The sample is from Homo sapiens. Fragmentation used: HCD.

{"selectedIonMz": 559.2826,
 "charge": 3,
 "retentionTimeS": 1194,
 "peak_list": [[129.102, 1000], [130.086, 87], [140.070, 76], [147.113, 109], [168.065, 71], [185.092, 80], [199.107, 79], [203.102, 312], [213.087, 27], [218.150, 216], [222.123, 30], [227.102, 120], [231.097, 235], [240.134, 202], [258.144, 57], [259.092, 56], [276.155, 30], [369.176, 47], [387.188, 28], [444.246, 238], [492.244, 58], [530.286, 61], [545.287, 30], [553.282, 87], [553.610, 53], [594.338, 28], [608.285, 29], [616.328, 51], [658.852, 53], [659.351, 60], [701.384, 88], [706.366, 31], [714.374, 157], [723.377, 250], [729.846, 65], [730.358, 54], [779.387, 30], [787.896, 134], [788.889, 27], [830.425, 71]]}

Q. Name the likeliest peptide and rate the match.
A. TEEEKTKEEKPEAK [near certain]

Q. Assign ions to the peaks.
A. 129.102 y1-H2O, 203.102 a2, 723.377 y12(2+), 444.246 y4, 231.097 b2, 218.150 y2, 240.134 EK-H2O internal, 714.374 y12-H2O(2+), 787.896 y13(2+), 227.102 PE internal, 147.113 y1, 701.384 y6, 553.282 precursor-H2O(3+), 130.086 y1-NH3, 199.107 PE-CO internal, 830.425 y7, 729.846 b12(2+), 530.286 y9(2+), 659.351 y11(2+) isotope, 258.144 EK internal, 259.092 EE internal, 553.610 precursor-NH3(3+), 658.852 y11(2+), 369.176 EEK-H2O internal, 779.387 y13-NH3(2+), 608.285 b10-NH3(2+), 387.188 EEK internal, 594.338 y10(2+), 213.087 b2-H2O